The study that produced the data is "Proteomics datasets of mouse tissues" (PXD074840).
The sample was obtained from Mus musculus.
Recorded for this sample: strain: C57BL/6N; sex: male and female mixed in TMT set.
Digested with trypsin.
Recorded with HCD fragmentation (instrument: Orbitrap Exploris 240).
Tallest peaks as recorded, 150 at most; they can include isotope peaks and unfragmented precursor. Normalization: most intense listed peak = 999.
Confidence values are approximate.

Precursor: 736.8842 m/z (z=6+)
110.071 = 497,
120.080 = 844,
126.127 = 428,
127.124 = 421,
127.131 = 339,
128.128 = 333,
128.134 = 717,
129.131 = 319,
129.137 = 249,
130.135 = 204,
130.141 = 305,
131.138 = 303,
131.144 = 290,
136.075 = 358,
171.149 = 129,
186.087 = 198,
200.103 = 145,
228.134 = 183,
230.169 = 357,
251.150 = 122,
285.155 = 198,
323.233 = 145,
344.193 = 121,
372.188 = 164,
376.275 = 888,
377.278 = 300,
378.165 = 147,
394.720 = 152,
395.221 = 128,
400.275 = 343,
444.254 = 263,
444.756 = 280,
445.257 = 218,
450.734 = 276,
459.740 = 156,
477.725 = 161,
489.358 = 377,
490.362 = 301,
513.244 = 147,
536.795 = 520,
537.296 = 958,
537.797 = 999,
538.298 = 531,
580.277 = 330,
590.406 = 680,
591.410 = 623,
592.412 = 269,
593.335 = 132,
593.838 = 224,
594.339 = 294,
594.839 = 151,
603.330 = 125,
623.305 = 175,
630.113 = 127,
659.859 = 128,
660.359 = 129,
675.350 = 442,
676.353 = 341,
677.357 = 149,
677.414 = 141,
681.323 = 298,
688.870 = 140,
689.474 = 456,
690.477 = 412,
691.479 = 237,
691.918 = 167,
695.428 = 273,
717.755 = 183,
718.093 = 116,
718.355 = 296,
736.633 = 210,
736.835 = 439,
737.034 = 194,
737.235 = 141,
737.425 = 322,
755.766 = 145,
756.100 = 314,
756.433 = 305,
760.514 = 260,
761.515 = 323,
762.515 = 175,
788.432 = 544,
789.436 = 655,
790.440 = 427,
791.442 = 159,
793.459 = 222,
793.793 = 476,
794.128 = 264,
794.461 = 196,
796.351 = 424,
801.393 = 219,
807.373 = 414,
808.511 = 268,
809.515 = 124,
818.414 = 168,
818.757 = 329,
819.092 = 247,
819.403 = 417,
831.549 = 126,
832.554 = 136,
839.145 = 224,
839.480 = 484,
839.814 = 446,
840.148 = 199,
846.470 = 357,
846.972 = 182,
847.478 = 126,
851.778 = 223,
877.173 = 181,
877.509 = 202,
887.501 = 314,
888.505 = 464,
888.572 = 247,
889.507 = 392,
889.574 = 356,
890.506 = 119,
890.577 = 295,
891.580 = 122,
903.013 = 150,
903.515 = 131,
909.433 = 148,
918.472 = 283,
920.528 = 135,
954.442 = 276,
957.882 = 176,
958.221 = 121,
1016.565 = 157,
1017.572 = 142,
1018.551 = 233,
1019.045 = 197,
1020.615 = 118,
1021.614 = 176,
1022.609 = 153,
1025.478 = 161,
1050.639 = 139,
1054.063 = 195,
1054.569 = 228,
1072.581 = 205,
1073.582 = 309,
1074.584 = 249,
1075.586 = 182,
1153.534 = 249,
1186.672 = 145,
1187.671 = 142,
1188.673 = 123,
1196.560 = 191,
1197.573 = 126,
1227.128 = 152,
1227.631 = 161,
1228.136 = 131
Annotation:
376.28  y(1)
691.92  y(7)(2+)
846.47  y(10)(2+)
903.01  y(11)(2+)
1018.55  y(13)(2+)
1054.06  y(14)(2+)
1227.13  y(18)(2+)
818.41  y(18)(3+)
603.33  b(5)
718.36  b(6)
819.40  b(7)
918.47  b(8)
1196.56  b(10)
801.39  b(7)-H2O
228.13  GGL internal
285.16  GGGL internal
378.17  VYD internal
513.24  DIHF internal
110.07  Imm-H
120.08  Imm-F
136.08  Imm-Y
230.17  cleaved tag
126.13  reporter
127.12  reporter
127.13  reporter
128.13  reporter
128.13  reporter
129.13  reporter
129.14  reporter
130.14  reporter
130.14  reporter
131.14  reporter
131.14  reporter
377.28  y(1) isotope
846.97  y(10)(2+) isotope
847.48  y(10)(2+) 2nd isotope
903.52  y(11)(2+) isotope
1019.05  y(13)(2+) isotope
1054.57  y(14)(2+) isotope
1197.57  b(10) isotope
1227.63  y(18)(2+) isotope
1228.14  y(18)(2+) 2nd isotope
Candidates, best first:
#1 (tmt)-AGSSADTVYDVVVSGGGLVGSAMAC(cam)ALGHDIHFHDK(tmt)K(tmt), probability 90%
Precursor mass error: +0.1 ppm | Matched intensity: 30% | Bond coverage: 12 of 36 | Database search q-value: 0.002 | Termini: one end was not made by the enzyme | Residues whose order the peaks leave open: A1-A5, Y9-D10, V11-V19, G20-M23, C25-A26, G28-D30, I31-K36